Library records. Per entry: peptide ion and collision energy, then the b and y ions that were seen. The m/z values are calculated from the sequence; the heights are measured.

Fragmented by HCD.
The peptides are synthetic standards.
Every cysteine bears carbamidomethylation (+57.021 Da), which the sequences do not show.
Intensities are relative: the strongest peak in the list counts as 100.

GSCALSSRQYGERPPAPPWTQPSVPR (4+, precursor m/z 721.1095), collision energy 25
[145.061, 4] (b2), [175.119, 1] (y1),
[272.172, 6] (y2), [278.166, 27] (y5^2),
[305.091, 5] (b3), [342.195, 1] (y6^2),
[371.240, 2] (y3), [376.129, 8] (b4),
[392.719, 4] (y7^2), [458.272, 6] (y4),
[474.222, 1] (b9^2), [489.213, 4] (b5),
[534.285, 1] (y9^2), [555.325, 100] (y5),
[555.753, 2] (b10^2), [573.274, 6] (b16^3),
[576.245, 1] (b6), [582.812, 13] (y10^2),
[605.625, 7] (b17^3), [637.976, 2] (b18^3),
[683.383, 13] (y6), [700.002, 3] (b19^3),
[715.383, 2] (y13^2), [726.836, 3] (b13^2),
[733.685, 5] (b20^3), [740.387, 1] (y19^3),
[769.398, 7] (y20^3), [776.371, 1] (b21^3),
[784.431, 13] (y7), [798.409, 22] (y21^3),
[819.378, 1] (b8), [836.103, 23] (y22^3),
[859.407, 69] (b16^2), [859.782, 11] (y23^3),
[886.466, 4] (y16^2), [907.934, 3] (b17^2),
[913.126, 8] (y24^3), [947.436, 1] (b9),
[956.460, 1] (b18^2), [967.997, 2] (y17^2),
[970.510, 3] (y8), [1032.026, 1] (y18^2),
[1049.500, 16] (b19^2), [1067.563, 3] (y9),
[1100.024, 7] (b20^2), [1164.053, 8] (b21^2)

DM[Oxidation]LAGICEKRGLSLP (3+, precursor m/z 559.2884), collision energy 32
[116.071, 100] (y1), [229.155, 7] (y2),
[263.070, 63] (b2), [376.154, 18] (b3),
[385.748, 1] (y7^2), [447.191, 3] (b4),
[504.212, 2] (b5), [530.284, 4] (y9^2),
[586.826, 2] (y10^2), [615.337, 16] (y11^2),
[642.393, 1] (y6), [650.856, 34] (y12^2),
[707.398, 32] (y13^2), [770.488, 1] (y7),
[780.897, 2] (b14^2), [780.915, 2] (y14^2),
[899.531, 2] (y8), [1059.562, 3] (y9)

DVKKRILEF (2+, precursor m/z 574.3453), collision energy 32
[166.086, 41] (y1), [215.103, 10] (b2),
[295.129, 7] (y2), [427.285, 20] (b7^2),
[467.298, 100] (y7^2), [491.806, 64] (b8^2),
[516.832, 75] (y8^2), [627.394, 9] (b5),
[677.398, 33] (y5), [740.478, 8] (b6),
[805.493, 95] (y6), [853.562, 20] (b7),
[933.588, 64] (y7), [982.604, 13] (b8)

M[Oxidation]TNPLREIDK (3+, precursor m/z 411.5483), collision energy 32
[147.113, 25] (y1), [249.090, 6] (b2),
[262.140, 15] (y2), [330.687, 7] (y5^2),
[365.189, 2] (b6^2), [375.224, 3] (y3),
[387.229, 9] (y6^2), [435.756, 100] (y7^2),
[486.253, 2] (b8^2), [492.777, 29] (y8^2),
[504.266, 3] (y4), [660.367, 5] (y5),
[773.452, 7] (y6), [870.504, 13] (y7)